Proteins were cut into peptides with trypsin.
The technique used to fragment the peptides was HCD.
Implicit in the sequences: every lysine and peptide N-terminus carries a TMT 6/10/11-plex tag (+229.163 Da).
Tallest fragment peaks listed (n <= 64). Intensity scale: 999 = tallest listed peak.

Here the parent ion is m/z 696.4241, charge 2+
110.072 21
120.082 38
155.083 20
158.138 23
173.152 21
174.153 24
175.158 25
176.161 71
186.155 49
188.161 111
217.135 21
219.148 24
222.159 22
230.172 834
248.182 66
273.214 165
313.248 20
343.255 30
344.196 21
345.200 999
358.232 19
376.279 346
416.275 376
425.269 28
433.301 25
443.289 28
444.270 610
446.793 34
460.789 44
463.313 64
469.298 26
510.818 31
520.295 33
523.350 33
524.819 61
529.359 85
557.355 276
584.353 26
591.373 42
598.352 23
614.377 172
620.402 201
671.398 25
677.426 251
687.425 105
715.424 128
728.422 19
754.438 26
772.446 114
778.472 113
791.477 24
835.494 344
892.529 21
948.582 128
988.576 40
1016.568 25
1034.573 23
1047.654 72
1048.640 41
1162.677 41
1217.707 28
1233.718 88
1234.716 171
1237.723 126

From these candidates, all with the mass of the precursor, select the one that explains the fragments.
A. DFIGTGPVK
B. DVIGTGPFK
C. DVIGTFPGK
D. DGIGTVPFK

B fits best. Matched b and y ions per candidate: 4 for A, 15 for B, 13 for C and 7 for D.

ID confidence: 0.99
Peak labels: [(120.08, "imm(F)"), (155.08, "internal-GP"), (230.17, "whole tag"), (345.20, "b1"), (376.28, "y1"), (416.28, "a2"), (444.27, "b2"), (523.35, "y2"), (529.36, "a3"), (557.36, "b3"), (614.38, "b4"), (620.40, "y3"), (677.43, "y4"), (687.43, "parent-H2O(2+)"), (715.42, "b5"), (754.44, "b6-H2O"), (772.45, "b6"), (778.47, "y5"), (835.49, "y6"), (948.58, "y7"), (988.58, "a8"), (1016.57, "b8"), (1047.65, "y8")]